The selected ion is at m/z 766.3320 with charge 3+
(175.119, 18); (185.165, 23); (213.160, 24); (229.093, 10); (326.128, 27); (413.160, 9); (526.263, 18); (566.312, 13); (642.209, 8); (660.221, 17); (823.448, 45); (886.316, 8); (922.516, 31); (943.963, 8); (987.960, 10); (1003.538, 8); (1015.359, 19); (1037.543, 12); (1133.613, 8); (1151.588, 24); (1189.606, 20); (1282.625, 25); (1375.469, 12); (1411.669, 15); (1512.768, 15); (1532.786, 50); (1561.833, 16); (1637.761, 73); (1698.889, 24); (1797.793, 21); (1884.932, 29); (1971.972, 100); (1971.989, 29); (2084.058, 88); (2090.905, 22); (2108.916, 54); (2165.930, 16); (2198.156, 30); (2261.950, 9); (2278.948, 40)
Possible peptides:
* MGHSSC[+57.0215]PEEMNDVKEFIMR (confidence 99%)
Modified residues: carbamidomethylation on C6; Formula: C94H149N27O32S4; Theoretical neutral mass: 2295.9745 Da; Mass error: -0.1 ppm; Matched intensity: 46%; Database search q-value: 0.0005; Protein match: palmitoyl-protein hydrolase (NEMVEDRAFT_v1g230518, A7SM87); Residues: 195-213; Taxon: Nematostella vectensis; Order not shown by the fragments: P7-E8, K14-E15, F16-M18
Ions assigned:
(175.119, 18) y1+; (185.165, 23) ?; (213.160, 24) ?; (229.093, 10) ?; (326.128, 27) b3+; (413.160, 9) b4+; (526.263, 18) ?; (566.312, 13) y4+; (642.209, 8) b6-H2O+; (660.221, 17) b6+; (823.448, 45) y6+; (886.316, 8) b8+; (922.516, 31) y7+; (943.963, 8) ?; (987.960, 10) ?; (1003.538, 8) ?; (1015.359, 19) b9+; (1037.543, 12) y8+; (1133.613, 8) ?; (1151.588, 24) y9+; (1189.606, 20) ?; (1282.625, 25) y10+; (1375.469, 12) b12+; (1411.669, 15) y11+; (1512.768, 15) ?; (1532.786, 50) ?; (1561.833, 16) ?; (1637.761, 73) y13+; (1698.889, 24) ?; (1797.793, 21) y14+; (1884.932, 29) ?; (1971.972, 100) ?; (1971.989, 29) ?; (2084.058, 88) ?; (2090.905, 22) y17-H2O+; (2108.916, 54) y17+; (2165.930, 16) y18+; (2198.156, 30) ?; (2261.950, 9) ?; (2278.948, 40) ?

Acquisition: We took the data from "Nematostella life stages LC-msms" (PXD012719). This sample is of Nematostella vectensis origin. Digested with trypsin. MS instrument: Q Exactive. The software merged each recognised isotope cluster into one peak at charge 1.